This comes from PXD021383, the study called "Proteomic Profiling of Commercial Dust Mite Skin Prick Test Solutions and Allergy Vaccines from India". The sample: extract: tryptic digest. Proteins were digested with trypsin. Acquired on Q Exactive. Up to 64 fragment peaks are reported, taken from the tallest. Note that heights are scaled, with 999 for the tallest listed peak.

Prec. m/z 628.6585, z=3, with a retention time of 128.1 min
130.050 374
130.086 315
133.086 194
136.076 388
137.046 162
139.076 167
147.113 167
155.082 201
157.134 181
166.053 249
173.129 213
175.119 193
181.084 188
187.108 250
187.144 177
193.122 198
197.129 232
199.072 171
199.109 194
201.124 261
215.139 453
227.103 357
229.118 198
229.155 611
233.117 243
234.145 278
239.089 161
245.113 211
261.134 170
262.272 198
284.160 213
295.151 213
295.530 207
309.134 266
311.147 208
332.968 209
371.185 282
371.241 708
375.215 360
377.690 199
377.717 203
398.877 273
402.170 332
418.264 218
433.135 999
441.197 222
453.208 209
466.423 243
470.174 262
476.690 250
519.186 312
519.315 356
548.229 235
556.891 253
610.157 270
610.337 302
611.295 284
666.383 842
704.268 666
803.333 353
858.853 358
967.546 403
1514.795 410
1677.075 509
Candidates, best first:
1. ADM(ox)GGAANVLATIYTLASK selected as M+1: 90%
Modifications: oxidation on M3; Theoretical neutral mass: 1881.9506 Da; Cleavages seen: 8 of 18; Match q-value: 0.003; Observed mass: 1882.954 Da (M+1 peak); Order not fixed by the main ion series: A1-A6, A7-N8, A11-Y14, L16-A17
Fragment ions:
- y1-NH3, 130.086
- immonium Y, 136.076
- y1, 147.113
- y4-NH3(2+), 201.124
- y2, 234.145
- y4, 418.264
- b6, 519.186
- y5, 519.315
- b8, 704.268
- b9, 803.333
- y9, 967.546